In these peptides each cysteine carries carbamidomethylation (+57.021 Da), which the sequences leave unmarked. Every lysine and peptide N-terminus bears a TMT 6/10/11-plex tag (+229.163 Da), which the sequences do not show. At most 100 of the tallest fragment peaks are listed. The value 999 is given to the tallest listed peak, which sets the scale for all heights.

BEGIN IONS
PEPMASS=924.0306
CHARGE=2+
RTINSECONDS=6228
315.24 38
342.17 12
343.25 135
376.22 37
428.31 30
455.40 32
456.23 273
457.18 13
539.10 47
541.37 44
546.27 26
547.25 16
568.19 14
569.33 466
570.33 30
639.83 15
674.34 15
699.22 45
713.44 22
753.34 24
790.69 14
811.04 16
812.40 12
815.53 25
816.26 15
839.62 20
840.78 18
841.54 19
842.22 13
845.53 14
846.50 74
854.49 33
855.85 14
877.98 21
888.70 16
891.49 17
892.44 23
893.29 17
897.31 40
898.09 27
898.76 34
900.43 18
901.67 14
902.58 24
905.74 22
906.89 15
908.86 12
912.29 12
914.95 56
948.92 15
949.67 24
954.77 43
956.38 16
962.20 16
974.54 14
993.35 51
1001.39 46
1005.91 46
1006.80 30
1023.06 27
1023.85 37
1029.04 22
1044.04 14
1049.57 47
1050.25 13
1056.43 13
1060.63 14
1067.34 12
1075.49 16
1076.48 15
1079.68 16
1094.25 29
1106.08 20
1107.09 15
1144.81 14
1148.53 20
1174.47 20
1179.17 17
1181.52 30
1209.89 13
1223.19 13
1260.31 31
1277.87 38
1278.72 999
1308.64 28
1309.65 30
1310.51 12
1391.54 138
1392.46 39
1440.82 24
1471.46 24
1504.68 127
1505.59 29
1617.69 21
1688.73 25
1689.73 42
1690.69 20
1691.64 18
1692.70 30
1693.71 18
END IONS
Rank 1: LLLPSTFFCYK
P(correct): 0.99
Calculated mass: 1846.0469 Da | Explained intensity: 65% | Bonds covered: 10 of 10 | Protein: E3 SUMO-protein ligase RanBP2 (Ranbp2, Q9ERU9) | Organism: Mus musculus | Residues the ladder does not order: none
Annotation:
376.22 → y1
539.10 → y2
699.22 → y3
846.50 → y4
993.35 → y5
1181.52 → y7
1278.72 → y8
1391.54 → y9
1504.68 → y10
343.25 → b1
456.23 → b2
569.33 → b3
753.34 → b5
854.49 → b6
1001.39 → b7
1148.53 → b8
1308.64 → b9
315.24 → a1
428.31 → a2
541.37 → a3
914.95 → precursor-H2O(2+)
457.18 → b2 M+1
570.33 → b3 M+1
1392.46 → y9 M+1
1505.59 → y10 M+1

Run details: The sample comes from Mus musculus. Cleaved with trypsin. Fragmentation method: CID. Low-resolution MS/MS; allow 0.5 m/z on fragment masses.